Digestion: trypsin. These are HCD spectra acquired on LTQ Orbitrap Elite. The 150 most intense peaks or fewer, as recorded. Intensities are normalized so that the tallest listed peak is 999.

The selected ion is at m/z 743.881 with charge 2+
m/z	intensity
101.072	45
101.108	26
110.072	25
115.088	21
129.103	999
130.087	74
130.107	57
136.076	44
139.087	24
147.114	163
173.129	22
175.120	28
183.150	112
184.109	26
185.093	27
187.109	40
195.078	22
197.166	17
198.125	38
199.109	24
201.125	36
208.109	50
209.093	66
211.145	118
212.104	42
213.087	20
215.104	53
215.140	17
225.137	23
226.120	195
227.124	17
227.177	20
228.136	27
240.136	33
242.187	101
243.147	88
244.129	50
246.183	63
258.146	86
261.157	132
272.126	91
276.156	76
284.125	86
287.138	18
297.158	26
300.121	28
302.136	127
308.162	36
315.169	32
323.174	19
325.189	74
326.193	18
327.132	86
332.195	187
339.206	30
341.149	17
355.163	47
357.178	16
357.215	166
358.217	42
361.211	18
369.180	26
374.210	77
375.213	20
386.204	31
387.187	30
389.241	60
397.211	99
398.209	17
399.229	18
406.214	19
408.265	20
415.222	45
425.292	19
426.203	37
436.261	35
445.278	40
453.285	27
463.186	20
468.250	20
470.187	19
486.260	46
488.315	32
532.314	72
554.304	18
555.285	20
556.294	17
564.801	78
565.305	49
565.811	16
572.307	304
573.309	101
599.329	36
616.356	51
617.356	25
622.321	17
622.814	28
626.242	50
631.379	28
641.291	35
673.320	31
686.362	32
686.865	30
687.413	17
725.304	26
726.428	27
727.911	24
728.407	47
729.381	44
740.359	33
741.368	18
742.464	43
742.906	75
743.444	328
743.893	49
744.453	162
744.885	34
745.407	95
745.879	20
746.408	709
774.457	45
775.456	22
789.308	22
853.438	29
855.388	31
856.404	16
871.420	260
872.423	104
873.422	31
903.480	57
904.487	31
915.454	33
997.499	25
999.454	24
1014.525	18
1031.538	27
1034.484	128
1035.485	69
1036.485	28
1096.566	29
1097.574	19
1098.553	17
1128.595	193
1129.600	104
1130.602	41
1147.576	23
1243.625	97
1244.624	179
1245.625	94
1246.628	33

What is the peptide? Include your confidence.
- KNPIYPSDPNDVK: 99%

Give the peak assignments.
101.11 [a1], 129.10 [y1-H2O], 130.09 [y1-NH3], 130.11 [y1-H2O iso1], 136.08 [Y immonium], 147.11 [y1], 225.14 [b2-H2O], 226.12 [b2-NH3], 227.12 [b2-NH3 iso1], 243.15 [b2], 246.18 [y2], 300.12 [int. PSD], 323.17 [b3-NH3], 325.19 [int. NPI], 326.19 [int. NPI iso1], 327.13 [int. DPN], 361.21 [y3], 374.21 [int. PIY], 375.21 [int. PIY iso1], 425.29 [a4], 426.20 [int. PNDV], 436.26 [b4-NH3], 453.29 [b4], 463.19 [int. YPSD], 555.29 [y5-NH3], 572.31 [y5], 573.31 [y5 iso1], 622.81 [y11 2+], 626.24 [int. PSDPND], 673.32 [int. PIYPSD], 871.42 [y8], 872.42 [y8 iso1], 873.42 [y8 iso2], 915.45 [b8], 1034.48 [y9], 1035.49 [y9 iso1], 1036.49 [y9 iso2], 1147.58 [y10], 1244.62 [y11], 1245.63 [y11 iso1], 1246.63 [y11 iso2]
Looks chimeric with: LKDPQESAQVIEK [z=2] - 242.19 [b2], 276.16 [y2], 357.22 [b3], 389.24 [y3], 488.32 [y4], 903.48 [y8], 997.50 [b9], 1031.54 [y9], 1096.57 [b10], 1128.60 [y10], 1243.63 [y11]